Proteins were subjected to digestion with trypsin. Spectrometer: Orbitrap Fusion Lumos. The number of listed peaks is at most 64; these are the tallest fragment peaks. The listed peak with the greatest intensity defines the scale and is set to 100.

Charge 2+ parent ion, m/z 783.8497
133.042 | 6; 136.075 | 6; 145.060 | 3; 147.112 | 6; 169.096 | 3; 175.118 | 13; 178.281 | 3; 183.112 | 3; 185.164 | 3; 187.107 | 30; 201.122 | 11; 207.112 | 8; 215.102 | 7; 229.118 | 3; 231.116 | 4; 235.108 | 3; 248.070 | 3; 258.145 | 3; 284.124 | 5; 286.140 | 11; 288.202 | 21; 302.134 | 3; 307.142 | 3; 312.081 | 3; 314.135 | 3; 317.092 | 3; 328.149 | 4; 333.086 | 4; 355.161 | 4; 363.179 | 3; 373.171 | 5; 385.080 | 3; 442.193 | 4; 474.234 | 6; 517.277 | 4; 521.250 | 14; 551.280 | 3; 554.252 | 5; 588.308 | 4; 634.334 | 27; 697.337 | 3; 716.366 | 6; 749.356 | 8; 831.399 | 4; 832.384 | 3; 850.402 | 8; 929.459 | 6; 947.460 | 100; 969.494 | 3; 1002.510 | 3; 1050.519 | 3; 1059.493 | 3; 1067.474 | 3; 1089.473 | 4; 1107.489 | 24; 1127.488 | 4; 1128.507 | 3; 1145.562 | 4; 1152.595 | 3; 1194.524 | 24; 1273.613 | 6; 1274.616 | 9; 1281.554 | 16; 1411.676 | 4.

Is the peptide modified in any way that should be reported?
Yes; deamidation on N2, carbamidomethylation on C6 and deamidation on N9.

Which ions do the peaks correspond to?
- 175.118: y1
- 363.179: y3
- 521.250: y5
- 634.334: y6
- 749.356: y7
- 850.402: y8
- 947.460: y9
- 474.234: y9++
- 1107.489: y10
- 554.252: y10++
- 1194.524: y11
- 1281.554: y12
- 286.140: b3
- 373.171: b4
- 1089.473: y10-H2O
- 355.161: b4-H2O
- 442.193: b5-H2O
- 145.060: a2
- 258.145: a3
- 183.112: internal LS-H2O
- 201.122: internal LS
- 229.118: internal N[+0.9840]L
- 248.070: internal SC[+57.0215]
- 314.135: internal PTN[+0.9840]
- 133.042: imm. C(cam)

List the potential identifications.
  GN[+0.9840]LSSC[+57.0215]PTN[+0.9840]LGTGMR - 0.95

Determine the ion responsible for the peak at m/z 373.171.
At m/z 373.171: b4, corresponding to the first 4 residues (GNLS), charge 1+.

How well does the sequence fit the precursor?
By calculation the m/z is 783.8480, which means an error of +2.2 ppm.

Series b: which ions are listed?
b3 and b4.

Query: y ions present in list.
y1, y3, y5, y6, y7, y8, y9, y10, y11 and y12.